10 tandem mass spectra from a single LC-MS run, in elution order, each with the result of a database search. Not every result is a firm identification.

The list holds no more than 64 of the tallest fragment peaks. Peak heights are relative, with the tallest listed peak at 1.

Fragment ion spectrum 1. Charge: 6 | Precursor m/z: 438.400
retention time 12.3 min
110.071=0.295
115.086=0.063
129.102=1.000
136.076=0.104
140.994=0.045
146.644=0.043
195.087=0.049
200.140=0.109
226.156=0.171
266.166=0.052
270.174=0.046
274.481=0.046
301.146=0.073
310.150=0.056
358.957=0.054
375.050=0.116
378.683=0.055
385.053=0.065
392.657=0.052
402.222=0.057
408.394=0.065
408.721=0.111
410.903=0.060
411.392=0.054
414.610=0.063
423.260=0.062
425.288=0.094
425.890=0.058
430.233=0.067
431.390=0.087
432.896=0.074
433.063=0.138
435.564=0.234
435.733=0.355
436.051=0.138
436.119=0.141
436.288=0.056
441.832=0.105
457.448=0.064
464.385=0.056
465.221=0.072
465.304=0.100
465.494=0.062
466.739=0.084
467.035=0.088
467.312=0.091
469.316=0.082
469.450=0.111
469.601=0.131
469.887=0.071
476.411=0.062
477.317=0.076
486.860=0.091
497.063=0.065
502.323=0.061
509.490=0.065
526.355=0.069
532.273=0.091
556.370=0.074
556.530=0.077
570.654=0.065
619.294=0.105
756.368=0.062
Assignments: prec-17^6 M+1 = 435.733; imm. H = 110.071; prec-17^6 = 435.564; y_5 = 619.294; imm. Y = 136.076; y_5-18^2 = 301.146; y_6 = 756.368; y_5^2 = 310.150; y_6^2 = 378.683
Call: KRHHGYKRKFHEKHHSHRGY, 0.60 / something else, 0.40
Precursor neutral mass: 2624.356 Da

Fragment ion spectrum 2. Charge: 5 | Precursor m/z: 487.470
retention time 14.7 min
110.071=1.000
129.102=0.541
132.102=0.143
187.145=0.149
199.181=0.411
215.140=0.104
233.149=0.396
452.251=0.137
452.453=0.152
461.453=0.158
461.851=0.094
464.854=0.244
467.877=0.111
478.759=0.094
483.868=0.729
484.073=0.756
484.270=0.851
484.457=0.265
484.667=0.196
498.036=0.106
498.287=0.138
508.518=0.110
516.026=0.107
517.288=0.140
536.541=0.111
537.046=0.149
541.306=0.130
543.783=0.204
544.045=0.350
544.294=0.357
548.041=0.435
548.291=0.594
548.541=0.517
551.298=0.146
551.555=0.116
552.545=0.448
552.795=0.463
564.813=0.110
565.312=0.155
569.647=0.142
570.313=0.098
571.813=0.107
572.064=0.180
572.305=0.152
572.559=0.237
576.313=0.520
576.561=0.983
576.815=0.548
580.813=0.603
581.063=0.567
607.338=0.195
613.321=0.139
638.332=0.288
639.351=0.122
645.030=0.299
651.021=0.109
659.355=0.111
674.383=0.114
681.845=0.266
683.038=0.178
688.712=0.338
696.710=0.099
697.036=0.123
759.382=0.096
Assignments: nothing assigned
Call: unknown
Precursor neutral mass: 2432.314 Da

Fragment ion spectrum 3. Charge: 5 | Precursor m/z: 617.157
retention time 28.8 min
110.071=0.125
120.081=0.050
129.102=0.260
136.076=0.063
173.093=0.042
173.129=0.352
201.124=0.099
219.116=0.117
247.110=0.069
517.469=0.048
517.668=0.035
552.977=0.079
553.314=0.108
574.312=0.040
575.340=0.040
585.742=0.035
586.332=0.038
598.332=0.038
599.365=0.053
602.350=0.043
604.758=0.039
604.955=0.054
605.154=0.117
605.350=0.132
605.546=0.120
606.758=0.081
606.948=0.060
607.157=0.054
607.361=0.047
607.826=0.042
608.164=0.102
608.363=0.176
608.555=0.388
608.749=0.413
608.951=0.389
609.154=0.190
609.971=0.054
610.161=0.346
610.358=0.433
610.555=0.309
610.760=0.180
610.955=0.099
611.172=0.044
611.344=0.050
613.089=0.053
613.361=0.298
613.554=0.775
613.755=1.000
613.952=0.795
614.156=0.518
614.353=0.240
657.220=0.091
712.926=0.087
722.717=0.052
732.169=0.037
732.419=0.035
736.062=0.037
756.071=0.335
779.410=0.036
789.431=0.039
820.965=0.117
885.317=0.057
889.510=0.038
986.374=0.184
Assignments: nothing assigned
Call: no reliable match
Precursor neutral mass: 3080.749 Da

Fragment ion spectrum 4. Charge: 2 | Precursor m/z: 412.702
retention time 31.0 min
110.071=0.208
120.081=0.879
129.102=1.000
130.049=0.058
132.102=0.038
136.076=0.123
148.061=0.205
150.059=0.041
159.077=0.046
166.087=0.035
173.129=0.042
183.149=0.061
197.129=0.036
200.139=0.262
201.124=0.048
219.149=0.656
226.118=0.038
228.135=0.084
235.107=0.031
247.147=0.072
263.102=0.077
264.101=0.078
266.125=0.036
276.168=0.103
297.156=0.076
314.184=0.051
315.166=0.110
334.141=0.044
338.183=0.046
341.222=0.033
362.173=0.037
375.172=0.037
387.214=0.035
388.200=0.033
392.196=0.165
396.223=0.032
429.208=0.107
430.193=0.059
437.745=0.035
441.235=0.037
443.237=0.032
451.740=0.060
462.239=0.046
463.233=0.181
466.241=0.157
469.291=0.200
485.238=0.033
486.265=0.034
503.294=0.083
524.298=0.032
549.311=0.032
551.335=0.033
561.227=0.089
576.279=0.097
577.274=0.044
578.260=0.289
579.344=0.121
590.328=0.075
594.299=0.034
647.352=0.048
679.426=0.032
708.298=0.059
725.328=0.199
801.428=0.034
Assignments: nothing assigned
Call: unidentified
Precursor neutral mass: 823.389 Da

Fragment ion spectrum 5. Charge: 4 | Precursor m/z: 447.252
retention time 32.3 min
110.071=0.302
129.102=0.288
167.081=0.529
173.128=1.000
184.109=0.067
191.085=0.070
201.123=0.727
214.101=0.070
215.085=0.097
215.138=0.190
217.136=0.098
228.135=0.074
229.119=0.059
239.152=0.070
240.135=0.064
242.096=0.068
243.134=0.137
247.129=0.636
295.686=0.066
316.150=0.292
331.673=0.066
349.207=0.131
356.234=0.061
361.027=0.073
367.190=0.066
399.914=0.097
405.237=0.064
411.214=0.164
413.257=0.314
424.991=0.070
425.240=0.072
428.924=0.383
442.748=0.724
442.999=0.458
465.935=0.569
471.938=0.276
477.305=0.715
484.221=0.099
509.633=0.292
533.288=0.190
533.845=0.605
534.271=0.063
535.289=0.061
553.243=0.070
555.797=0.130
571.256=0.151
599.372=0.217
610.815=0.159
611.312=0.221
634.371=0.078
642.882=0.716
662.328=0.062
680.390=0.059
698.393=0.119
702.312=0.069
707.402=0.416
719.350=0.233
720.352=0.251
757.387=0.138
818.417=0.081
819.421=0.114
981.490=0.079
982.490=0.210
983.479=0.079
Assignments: prec-18^4 = 442.748; y_11^2 = 642.882; y_8^2 = 477.305; y_9^2 = 533.845; prec-17^4 = 442.999; y_12^2 = 707.402; y_11^3 = 428.924; y_7^2 = 413.257; y_13^3 = 509.633; y_12^3 = 471.938; y_10^2 = 599.372; int LE-28 = 215.138; b_5-18 = 571.256; int LE = 243.134; y_6^2 = 349.207; y_12-18^2 = 698.393; b_4-18 = 484.221; y_10^3 = 399.914; y_11-17^2 = 634.371; b_2-18 = 242.096; y_9^3 = 356.234; y_6-17 = 680.390
Call: QMLESMIKKPRPTRA, 0.98
Bond coverage: 8 of 14; Source protein: Pyruvate kinase PKM (PKM, P14618); Precursor neutral mass: 1784.979 Da
Another precursor seems to contribute: VQKYVGEGARMV, charge 3, m/z 446.24; its peaks: b_2 = 228.135; y_5 = 533.288; y_6 = 662.328; y_7 = 719.350; y_8 = 818.417

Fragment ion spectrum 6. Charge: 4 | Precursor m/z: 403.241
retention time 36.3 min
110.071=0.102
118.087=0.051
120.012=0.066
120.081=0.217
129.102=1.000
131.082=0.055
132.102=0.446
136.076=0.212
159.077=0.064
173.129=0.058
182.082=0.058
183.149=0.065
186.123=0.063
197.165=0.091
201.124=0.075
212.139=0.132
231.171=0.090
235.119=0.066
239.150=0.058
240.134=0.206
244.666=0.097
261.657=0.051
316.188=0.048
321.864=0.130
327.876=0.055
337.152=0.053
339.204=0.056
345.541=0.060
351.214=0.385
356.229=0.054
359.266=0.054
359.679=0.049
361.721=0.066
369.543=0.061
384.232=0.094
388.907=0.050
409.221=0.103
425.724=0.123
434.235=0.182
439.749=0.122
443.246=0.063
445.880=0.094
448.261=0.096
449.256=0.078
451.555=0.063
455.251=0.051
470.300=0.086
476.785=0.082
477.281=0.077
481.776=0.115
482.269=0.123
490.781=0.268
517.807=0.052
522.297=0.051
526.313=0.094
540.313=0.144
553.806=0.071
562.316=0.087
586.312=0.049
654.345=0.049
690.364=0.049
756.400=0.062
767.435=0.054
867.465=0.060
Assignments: y_1 = 132.102; y_8^2 = 490.781; imm. Y = 136.076; y_8-17^2 = 482.269; b_7-17^2 = 439.749; y_8-18^2 = 481.776; imm. H = 110.071; b_7^2 = 448.261; b_6^2 = 384.232; y_2 = 231.171; b_9^2 = 562.316; y_4-17 = 470.300; b_9-17^2 = 553.806; int QKV = 356.229; y_3 = 359.266
Call: KIKYPHQLDQKVL, 0.98
Bond coverage: 7 of 12; Source protein: Tubulin-specific chaperone E (TBCE, Q15813); Precursor neutral mass: 1608.935 Da

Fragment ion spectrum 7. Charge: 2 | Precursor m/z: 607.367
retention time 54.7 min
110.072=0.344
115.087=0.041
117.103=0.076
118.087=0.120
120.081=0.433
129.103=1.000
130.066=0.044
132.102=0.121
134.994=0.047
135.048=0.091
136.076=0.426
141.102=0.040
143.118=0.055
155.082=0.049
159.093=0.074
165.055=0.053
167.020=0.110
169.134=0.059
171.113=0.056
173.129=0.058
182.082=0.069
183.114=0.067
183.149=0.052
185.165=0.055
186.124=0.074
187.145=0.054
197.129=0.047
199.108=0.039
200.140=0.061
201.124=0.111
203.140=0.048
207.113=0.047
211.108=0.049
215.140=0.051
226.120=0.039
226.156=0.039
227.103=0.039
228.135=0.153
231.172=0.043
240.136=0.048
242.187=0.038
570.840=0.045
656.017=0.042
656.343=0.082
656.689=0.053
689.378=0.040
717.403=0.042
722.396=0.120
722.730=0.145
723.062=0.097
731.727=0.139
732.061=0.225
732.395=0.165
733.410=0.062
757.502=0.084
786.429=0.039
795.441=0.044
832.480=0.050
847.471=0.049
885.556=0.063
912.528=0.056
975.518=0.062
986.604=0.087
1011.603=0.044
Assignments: b_3 = 228.135; y_1 = 132.102; y_9 = 986.604; y_7 = 757.502; y_8 = 885.556; a_3 = 200.140; b_9 = 912.528; y_2 = 203.140; b_10 = 1011.603
Call: GAVTQTVRVVAL, 0.90
Bond coverage: 6 of 11; Source protein: Phosphomevalonate kinase (PMVK, Q15126); Precursor neutral mass: 1212.719 Da

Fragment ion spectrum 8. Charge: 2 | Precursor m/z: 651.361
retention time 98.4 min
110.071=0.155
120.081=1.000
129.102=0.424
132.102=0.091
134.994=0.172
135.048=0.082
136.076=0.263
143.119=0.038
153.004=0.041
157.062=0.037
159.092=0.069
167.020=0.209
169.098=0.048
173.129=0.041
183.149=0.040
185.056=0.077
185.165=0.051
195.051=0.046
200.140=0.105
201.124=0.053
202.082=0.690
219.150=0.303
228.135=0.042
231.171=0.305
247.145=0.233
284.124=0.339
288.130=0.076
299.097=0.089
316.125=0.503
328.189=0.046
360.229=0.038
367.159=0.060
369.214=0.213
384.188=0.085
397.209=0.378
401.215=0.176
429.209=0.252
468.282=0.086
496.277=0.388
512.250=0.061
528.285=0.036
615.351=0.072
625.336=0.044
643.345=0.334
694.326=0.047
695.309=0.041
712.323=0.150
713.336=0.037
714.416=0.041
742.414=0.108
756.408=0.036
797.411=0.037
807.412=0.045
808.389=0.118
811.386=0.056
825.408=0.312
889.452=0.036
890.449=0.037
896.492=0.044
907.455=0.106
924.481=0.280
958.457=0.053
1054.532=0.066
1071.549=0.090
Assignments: imm. F = 120.081; b_2 = 202.082; b_3 = 316.125; int PADIV = 496.277; int IPAD = 397.209; int PAD = 284.124; int PADIVF = 643.345; b_8 = 825.408; y_2 = 231.171; int VF-28 = 219.150; b_9 = 924.481; b_4 = 429.209; int VF = 247.145; a_4 = 401.215; b_7 = 712.323; b_8-17 = 808.389; b_9-17 = 907.455; int NI-28 = 200.140; y_1 = 132.102; b_10 = 1071.549; b_3-17 = 299.097; b_2-17 = 185.056; a_3 = 288.130; int PA = 169.098; int DIV = 328.189; int NI = 228.135; y_3-18 = 360.229; a_8 = 797.411
Call: SNNIPADIVFVL, 0.98
Bond coverage: 8 of 11; Source protein: DnaJ homolog subfamily B member 1 (DNAJB1, P25685); Precursor neutral mass: 1300.707 Da

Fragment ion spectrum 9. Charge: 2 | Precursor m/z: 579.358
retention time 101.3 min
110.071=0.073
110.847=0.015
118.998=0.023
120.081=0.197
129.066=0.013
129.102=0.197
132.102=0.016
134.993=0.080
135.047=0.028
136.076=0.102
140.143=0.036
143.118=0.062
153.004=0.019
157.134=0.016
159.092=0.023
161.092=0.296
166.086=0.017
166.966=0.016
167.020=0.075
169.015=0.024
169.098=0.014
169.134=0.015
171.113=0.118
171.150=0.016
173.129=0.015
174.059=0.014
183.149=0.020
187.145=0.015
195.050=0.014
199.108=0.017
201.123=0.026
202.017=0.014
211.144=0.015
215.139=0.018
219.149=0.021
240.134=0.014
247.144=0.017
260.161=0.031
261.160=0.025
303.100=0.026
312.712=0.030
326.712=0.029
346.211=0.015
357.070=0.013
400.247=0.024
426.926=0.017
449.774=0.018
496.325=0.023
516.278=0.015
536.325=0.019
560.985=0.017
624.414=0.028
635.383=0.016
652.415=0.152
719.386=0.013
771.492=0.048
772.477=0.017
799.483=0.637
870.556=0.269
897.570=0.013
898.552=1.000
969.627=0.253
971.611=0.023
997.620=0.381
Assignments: b_8 = 898.552; b_7 = 799.483; b_9 = 997.620; y_2 = 161.092; a_8 = 870.556; a_9 = 969.627; imm. F = 120.081; b_6 = 652.415; int VA = 171.113; int VA-28 = 143.118; a_7 = 771.492; y_3 = 260.161; b_6^2 = 326.712; b_7^2 = 400.247; b_4 = 496.325; int VF-28 = 219.149; b_5-17 = 536.325; int VF = 247.144; b_6-17 = 635.383; int VFV = 346.211
Call: (ac)-ALLRGVFVVAA, 0.90
Bond coverage: 5 of 10; Source protein: 3-ketoacyl-CoA thiolase, mitochondrial (ACAA2, P42765); Precursor neutral mass: 1156.701 Da

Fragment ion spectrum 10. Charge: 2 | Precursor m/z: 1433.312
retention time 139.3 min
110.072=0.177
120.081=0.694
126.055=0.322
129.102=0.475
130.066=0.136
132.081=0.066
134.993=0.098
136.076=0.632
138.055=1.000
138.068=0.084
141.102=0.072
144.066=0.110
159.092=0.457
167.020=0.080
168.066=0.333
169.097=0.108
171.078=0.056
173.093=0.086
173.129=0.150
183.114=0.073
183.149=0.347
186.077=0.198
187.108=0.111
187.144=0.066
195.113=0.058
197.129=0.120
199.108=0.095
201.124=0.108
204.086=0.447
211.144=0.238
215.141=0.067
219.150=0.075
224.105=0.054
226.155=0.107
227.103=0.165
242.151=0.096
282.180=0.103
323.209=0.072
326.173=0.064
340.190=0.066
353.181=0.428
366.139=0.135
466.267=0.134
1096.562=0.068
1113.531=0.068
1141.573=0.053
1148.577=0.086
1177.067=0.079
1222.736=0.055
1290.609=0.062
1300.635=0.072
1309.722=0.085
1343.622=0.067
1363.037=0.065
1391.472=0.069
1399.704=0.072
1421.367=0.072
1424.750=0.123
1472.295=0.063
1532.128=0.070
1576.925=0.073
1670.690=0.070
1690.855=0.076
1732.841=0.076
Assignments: nothing assigned
Call: no confident match
Precursor neutral mass: 2864.609 Da

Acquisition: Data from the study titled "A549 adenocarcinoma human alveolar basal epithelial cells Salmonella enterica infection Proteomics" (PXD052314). Species in the dataset: Escherichia coli and Homo sapiens. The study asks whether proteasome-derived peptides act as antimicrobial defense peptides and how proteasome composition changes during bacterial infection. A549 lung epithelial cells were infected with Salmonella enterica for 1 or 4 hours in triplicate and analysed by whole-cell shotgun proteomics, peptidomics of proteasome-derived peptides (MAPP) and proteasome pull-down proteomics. A549 cells infected with Salmonella enterica; MAPP proteasome-peptide isolation, proteasome pull-down and whole-cell extract; trypsin digestion for shotgun; label-free LC-MS/MS on Orbitrap Exploris 480. Recorded for this sample: strain: A549; material: cells. Note that the peptides were measured with no protease digestion. Instrument: Orbitrap Exploris 480; fragmentation: HCD.